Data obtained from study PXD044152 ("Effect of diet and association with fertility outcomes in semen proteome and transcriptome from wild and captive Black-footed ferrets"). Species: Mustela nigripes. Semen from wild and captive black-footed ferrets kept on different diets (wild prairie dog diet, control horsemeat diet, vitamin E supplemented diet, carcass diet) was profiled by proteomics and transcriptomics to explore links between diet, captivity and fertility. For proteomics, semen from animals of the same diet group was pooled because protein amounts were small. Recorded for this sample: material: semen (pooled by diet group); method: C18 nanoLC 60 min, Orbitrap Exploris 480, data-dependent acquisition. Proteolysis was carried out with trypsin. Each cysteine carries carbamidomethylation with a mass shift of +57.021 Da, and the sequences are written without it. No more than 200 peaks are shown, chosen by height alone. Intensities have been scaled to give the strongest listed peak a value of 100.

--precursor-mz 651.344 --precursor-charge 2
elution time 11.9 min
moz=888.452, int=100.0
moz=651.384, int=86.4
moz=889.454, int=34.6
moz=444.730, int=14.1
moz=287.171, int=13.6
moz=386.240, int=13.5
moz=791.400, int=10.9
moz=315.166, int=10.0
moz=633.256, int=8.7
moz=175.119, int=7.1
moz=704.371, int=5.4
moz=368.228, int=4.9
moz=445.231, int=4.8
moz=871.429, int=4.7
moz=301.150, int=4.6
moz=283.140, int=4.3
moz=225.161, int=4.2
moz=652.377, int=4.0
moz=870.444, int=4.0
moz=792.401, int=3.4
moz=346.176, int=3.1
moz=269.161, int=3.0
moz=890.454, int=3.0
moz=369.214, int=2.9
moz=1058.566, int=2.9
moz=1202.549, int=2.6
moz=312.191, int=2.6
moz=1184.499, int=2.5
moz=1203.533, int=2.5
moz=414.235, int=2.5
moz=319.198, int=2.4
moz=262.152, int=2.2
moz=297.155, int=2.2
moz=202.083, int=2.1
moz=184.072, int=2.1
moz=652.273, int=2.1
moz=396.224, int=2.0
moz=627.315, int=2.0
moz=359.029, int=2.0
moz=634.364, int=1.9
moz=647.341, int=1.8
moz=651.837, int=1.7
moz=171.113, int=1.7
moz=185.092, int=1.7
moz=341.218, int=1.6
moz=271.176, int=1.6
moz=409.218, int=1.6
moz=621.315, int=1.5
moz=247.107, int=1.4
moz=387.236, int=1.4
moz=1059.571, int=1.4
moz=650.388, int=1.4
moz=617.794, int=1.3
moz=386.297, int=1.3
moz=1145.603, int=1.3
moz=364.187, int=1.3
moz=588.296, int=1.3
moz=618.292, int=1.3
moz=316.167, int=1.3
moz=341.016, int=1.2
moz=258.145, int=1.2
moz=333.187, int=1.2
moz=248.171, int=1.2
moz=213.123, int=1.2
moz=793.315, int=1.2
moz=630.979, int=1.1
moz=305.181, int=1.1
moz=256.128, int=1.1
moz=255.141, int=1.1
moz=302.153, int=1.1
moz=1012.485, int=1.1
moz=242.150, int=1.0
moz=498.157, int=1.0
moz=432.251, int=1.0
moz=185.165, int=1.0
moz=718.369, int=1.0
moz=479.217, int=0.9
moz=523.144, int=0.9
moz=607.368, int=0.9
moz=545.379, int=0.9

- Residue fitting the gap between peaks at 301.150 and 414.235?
  Observed 113.085, residue mass 113.084, matched to leucine or isoleucine (L/I).

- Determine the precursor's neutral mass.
  1300.673 Da, where the mass equals 2 times (m/z − 1.00728).

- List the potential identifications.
  VGSGLPSGSQVASR - 99%

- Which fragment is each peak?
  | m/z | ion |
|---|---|
| 171.113 | int. GL |
| 175.119 | y1+ |
| 184.072 | int. GSG-H2O |
| 185.092 | int. PS |
| 202.083 | int. GSG |
| 258.145 | int. SGL |
| 262.152 | y2+ |
| 283.140 | b4-H2O+ |
| 297.155 | int. SQV-H2O |
| 301.150 | b4+ |
| 302.153 | b4+ 13C |
| 315.166 | int. SQV |
| 316.167 | int. SQV 13C |
| 333.187 | y3+ |
| 386.240 | a5+ |
| 396.224 | b5-H2O+ |
| 414.235 | b5+ |
| 432.251 | y4+ |
| 444.730 | y9++ |
| 445.231 | y9++ 13C |
| 647.341 | y6+ |
| 704.371 | y7+ |
| 791.400 | y8+ |
| 792.401 | y8+ 13C |
| 870.444 | b10+ |
| 871.429 | y9-NH3+ |
| 888.452 | y9+ |
| 889.454 | y9+ 13C |
| 890.454 | y9+ 13C2 |
| 1058.566 | y11+ |
| 1059.571 | y11+ 13C |
| 1145.603 | y12+ |

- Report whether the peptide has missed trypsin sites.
  The peptide contains none.

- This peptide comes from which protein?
  Heat shock protein beta-9 (HSPB9, A0A8U0T4G2, Mustela putorius), residues 4 to 17.